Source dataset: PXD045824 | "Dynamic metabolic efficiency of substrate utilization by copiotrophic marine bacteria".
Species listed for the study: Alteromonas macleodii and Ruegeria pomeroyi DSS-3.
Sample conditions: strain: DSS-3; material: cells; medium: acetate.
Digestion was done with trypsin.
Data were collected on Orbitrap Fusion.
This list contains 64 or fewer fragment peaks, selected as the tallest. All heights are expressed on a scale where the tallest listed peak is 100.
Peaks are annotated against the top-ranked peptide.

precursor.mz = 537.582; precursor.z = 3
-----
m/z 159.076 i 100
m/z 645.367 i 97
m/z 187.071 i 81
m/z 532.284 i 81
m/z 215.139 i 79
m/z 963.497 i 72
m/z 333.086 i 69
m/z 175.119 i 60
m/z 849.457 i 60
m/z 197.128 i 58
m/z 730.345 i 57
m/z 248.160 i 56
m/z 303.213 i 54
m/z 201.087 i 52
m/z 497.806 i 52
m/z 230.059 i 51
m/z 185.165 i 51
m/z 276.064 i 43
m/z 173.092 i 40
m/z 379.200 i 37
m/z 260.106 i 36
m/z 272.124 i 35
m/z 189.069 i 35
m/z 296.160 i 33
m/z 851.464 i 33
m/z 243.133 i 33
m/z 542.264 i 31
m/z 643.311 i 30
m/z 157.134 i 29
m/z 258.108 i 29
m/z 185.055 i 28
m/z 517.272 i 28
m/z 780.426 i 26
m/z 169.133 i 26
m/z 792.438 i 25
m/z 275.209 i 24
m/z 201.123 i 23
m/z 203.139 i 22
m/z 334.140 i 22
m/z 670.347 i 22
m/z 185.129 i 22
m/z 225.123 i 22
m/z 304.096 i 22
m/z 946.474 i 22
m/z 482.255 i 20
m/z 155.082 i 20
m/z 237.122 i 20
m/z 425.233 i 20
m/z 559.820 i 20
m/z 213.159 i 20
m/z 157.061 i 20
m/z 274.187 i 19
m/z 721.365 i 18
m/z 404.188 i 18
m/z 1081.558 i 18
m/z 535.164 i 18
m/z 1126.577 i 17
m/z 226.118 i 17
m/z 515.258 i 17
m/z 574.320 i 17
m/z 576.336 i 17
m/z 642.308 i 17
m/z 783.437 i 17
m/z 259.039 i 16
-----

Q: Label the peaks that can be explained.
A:
- 260.106: int(GMA)
- 276.064: b2
- 303.213: y2
- 304.096: int(DGM)
- 333.086: b3
- 425.233: y7++
- 482.255: y8++
- 515.258: y4-NH3
- 532.284: y4
- 535.164: b5
- 574.320: y10++
- 645.367: y5
- 792.438: y6
- 849.457: y7
- 946.474: y8-NH3
- 963.497: y8

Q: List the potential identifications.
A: C[+57.0215]DGMALNGFLNDRK [90%]